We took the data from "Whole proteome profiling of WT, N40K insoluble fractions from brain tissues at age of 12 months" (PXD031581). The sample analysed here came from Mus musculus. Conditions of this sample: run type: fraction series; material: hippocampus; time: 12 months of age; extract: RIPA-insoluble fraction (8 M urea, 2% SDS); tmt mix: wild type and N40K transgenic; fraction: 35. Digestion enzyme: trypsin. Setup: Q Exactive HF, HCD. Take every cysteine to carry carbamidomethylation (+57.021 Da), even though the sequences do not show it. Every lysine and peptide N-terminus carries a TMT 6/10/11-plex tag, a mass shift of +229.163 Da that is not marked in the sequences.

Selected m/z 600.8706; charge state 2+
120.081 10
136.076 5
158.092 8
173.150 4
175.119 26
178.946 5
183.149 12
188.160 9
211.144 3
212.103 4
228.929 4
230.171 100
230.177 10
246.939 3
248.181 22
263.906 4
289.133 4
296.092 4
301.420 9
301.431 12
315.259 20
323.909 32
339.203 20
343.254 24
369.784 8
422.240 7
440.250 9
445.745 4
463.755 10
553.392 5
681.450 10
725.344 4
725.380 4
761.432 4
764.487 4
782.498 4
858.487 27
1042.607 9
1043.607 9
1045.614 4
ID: LPLQTIMR
Confidence: 0.99
PTMs: only the fixed ones
Calculated monoisotopic mass: 1199.7263 Da
Precursor error: +0.3 ppm
Share of listed intensity explained: 55%
Measured neutral mass: 1199.727 Da
Order taken from the database: I6-M7
What each peak is:
  158.092 y1-NH3
  175.119 y1
  230.171 tag ion
  289.133 y2-NH3
  315.259 a1
  339.203 internal PLQ
  343.254 b1
  440.250 internal PLQT
  553.392 b3
  681.450 b4
  761.432 y6
  764.487 b5-H2O
  782.498 b5
  858.487 y7